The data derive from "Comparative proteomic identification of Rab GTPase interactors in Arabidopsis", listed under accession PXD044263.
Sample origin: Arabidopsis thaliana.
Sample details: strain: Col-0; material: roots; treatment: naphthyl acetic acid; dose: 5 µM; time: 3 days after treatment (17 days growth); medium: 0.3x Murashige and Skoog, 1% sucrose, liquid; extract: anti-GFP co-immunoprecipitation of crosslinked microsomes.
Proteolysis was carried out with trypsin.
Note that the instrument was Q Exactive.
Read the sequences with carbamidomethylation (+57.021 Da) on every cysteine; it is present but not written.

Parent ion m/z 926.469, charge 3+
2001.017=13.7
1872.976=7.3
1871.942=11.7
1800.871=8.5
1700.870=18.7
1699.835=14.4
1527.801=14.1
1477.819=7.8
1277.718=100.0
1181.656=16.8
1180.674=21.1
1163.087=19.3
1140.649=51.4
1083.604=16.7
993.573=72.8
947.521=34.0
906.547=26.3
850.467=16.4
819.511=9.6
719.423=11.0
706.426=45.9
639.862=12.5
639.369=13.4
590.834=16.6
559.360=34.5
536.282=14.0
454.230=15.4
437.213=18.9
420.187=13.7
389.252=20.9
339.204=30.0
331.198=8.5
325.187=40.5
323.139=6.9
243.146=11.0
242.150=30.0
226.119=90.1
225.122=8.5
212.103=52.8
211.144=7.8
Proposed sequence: IQPNPQVEATGDSNWFSSIFGLNKK (confident, 99%)
Monoisotopic mass: 2776.3820 Da
Explained intensity: 65%
Bond coverage: 14 of 24
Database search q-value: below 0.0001
Observed mass: 2776.385 Da
Labelled peaks: 212.103 PN internal, 225.122 b2-NH3, 226.119 QP internal, 242.150 b2, 243.146 NK internal, 325.187 PQV internal, 339.204 b3, 389.252 y3, 437.213 QPNP internal, 454.230 PQVE internal, 536.282 PNPQV internal, 559.360 y5, 706.426 y6, 819.511 y7, 906.547 y8, 993.573 y9, 1140.649 y10, 1163.087 y21²⁺, 1527.801 y13, 1699.835 y15, 1800.871 y16, 1871.942 y17